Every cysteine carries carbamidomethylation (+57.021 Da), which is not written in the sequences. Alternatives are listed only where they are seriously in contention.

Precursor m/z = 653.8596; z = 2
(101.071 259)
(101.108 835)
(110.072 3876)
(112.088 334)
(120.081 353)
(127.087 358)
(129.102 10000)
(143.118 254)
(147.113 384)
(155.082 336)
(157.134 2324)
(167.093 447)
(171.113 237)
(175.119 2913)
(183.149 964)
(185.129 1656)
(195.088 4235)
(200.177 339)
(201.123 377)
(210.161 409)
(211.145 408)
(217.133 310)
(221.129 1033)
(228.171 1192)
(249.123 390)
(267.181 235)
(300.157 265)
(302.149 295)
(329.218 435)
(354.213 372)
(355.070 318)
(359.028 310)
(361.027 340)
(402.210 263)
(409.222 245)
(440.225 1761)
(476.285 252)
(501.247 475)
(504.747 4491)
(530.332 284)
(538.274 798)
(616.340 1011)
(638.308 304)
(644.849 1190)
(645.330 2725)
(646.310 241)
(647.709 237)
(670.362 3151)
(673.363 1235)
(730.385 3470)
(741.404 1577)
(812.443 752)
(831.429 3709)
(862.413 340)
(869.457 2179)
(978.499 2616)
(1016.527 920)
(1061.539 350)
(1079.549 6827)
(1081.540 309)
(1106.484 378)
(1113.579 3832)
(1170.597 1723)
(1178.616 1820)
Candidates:
1. KVTFTGGPATATR | 0.99
Modifications: none
Elemental formula: C57H95N17O18
Theoretical neutral mass: 1305.7041 Da
Mass error: +0.4 ppm
Intensity explained: 35%
Backbone bonds with an ion: 8 of 12
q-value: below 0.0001
Protein: Aldehyde dehydrogenase (Aldehyde dehydrogenase [NAD+]) (FRAAL2896, Q0RLR4)
Position in protein: 228-240
Taxon: Frankia alni
Order taken from the database: P8-T12
Identified fragments: 101.108: a1 | 112.088: Imm-R-NH3 | 120.081: Imm-F | 175.119: y1 | 200.177: a2 | 210.161: b2-H2O | 211.145: b2-NH3 | 228.171: b2 | 300.157: y6-NH3++ | 329.218: b3 | 476.285: b4 | 616.340: y6 | 644.849: p-H2O++ | 673.363: y7 | 730.385: y8 | 831.429: y9 | 978.499: y10 | 1061.539: y11-H2O | 1079.549: y11 | 1178.616: y12
Further peaks fit a co-eluting peptide: HGPFGAAPAAAGGAR, charge 2, m/z 654.33; its peaks: 195.088: b2 | 638.308: b7 | 670.362: y8 | 741.404: y9 | 812.443: y10 | 869.457: y11 | 1016.527: y12 | 1113.579: y13 | 1170.597: y14

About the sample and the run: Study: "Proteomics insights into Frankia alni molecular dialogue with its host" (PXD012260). Material from Frankia alni ACN14a was analysed. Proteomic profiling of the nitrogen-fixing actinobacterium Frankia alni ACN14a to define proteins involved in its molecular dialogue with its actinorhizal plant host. Recorded for this sample: strain: ACN14a. Protein cleavage by trypsin. Data acquired on Q Exactive.